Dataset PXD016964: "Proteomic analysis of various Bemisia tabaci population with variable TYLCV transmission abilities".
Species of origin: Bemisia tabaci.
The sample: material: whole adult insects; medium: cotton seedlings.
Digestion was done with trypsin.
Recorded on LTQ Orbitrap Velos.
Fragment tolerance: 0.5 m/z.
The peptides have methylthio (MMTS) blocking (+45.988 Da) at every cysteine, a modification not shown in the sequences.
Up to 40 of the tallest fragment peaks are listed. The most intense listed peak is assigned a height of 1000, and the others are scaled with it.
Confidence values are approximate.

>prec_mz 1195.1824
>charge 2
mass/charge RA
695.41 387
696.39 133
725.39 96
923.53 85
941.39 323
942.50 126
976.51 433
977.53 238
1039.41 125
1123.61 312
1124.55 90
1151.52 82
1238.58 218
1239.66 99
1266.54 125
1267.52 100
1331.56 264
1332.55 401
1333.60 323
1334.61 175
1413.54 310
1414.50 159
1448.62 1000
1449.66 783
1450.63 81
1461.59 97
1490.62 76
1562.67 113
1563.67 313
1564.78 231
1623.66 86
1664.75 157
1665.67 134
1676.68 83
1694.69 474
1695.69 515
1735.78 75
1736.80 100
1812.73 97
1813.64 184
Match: IIGAIDAATDPIDFPLAPALGIPK
Conf.: 90%
Lower-ranked matches: -
Modified residues: none
Elemental formula: C112H181N25O32
Intensity explained: 78%
Cleavages seen: 9 of 23
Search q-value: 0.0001
Source protein: Acetyl-CoA acetyltransferase, mitochondrial (BEMITA_LOCUS9651, A0A9P0G5I0)
Residues: 290-313
Protein's organism: Bemisia tabaci
Observed mass: 2388.350 Da
Fragment ions:
m/z 695.41: y7
m/z 976.51: y10 +PLA
m/z 1123.61: y11 +F
m/z 1238.58: y12 +D
m/z 1448.62: y14 +PI
m/z 1563.67: y15 +D
m/z 1664.75: y16 +T
m/z 1735.78: y17 +A
m/z 725.39: b8
m/z 941.39: b10 +TD
m/z 1151.52: b12 +PI
m/z 1266.54: b13 +D
m/z 1413.54: b14 +F
m/z 1623.66: b16 +PL
m/z 1694.69: b17 +A
m/z 1676.68: b17-H2O
m/z 696.39: y7 iso1
m/z 942.50: b10 iso1
m/z 977.53: y10 iso1
m/z 1124.55: y11 iso1
m/z 1239.66: y12 iso1
m/z 1267.52: b13 iso1
m/z 1414.50: b14 iso1
m/z 1449.66: y14 iso1
m/z 1564.78: y15 iso1
m/z 1665.67: y16 iso1
m/z 1695.69: b17 iso1
m/z 1736.80: y17 iso1